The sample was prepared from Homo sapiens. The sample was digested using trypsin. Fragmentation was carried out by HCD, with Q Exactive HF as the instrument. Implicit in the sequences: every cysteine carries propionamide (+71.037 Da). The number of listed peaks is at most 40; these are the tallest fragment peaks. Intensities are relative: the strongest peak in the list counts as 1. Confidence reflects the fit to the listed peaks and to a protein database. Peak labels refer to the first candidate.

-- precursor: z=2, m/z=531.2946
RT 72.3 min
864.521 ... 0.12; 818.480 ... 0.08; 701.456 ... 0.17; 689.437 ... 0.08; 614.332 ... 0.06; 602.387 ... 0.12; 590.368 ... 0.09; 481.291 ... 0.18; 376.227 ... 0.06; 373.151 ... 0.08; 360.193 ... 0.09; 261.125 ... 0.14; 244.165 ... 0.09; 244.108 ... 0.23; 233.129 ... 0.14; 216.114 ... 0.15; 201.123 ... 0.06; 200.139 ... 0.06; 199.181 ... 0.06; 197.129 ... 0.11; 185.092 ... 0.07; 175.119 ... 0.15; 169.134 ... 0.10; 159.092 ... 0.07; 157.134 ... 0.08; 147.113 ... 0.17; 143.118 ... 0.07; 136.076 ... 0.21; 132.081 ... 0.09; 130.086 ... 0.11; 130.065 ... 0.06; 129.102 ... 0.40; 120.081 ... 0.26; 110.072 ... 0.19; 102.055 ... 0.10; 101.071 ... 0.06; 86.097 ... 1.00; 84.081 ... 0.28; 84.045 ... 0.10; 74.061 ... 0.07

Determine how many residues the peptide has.
Its length is 9 residues.

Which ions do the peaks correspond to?
y1	147.113
y2	244.165
y5	590.368
y6	689.437
y7	818.480
b2	244.108
b3	373.151
y1-H2O	129.102
y1-NH3	130.086
a2	216.114
immonium E-H2O	84.045
immonium K-NH3	84.081
immonium E	102.055
immonium F	120.081
immonium W	159.092

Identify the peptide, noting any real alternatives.
GWEVFAKPK (0.99)